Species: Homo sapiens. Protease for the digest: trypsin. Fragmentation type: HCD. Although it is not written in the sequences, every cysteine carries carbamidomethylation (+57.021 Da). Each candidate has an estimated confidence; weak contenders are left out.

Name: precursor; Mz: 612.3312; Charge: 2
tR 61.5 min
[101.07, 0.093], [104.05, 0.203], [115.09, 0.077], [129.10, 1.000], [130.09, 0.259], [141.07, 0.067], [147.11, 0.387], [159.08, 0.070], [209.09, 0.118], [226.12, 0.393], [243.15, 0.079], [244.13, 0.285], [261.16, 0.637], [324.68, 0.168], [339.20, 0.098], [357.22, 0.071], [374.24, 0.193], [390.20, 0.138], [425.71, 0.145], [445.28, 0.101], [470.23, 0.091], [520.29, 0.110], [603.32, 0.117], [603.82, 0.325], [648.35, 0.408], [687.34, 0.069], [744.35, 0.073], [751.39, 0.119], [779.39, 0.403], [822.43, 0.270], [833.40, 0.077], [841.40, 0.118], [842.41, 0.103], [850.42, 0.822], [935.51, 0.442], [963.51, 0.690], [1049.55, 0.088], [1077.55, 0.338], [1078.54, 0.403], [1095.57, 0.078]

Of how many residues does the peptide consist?
10 amino acid residues.

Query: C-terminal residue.
Residue: lysine (K).

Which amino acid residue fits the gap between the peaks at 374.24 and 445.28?
Here the gap is 71.04, a match for alanine (A) with its residue mass of 71.04.

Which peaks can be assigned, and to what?
147.11 y1 +K, 261.16 y2 +N, 374.24 y3 +L, 445.28 y4 +A, 520.29 b4, 648.35 b5 +Q, 324.68 b5^2, 779.39 b6 +M, 390.20 b6^2, 850.42 b7 +A, 425.71 b7^2, 963.51 b8 +L, 1077.55 b9 +N, 129.10 y1-H2O, 130.09 y1-NH3, 243.15 y2-H2O, 244.13 y2-NH3, 833.40 b7-NH3, 751.39 a6, 822.43 a7, 935.51 a8, 1049.55 a9, 603.32 parent-H2O^2, 603.82 parent-NH3^2, 101.07 imm. Q, 104.05 imm. M

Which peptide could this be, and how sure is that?
RTVYQMALNK
Conf.: 0.99
Also possible: none found

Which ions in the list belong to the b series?
b4, b5, b6, b7, b8 and b9.

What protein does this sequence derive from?
SH3 and multiple ankyrin repeat domains protein 1 (SHANK1, Q9Y566), residues 812 to 821.

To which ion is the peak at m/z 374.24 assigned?
The signal at m/z 374.24 is annotated y3: the last 3 residues (LNK), charge 1+.

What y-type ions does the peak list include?
y1, y2, y3 and y4.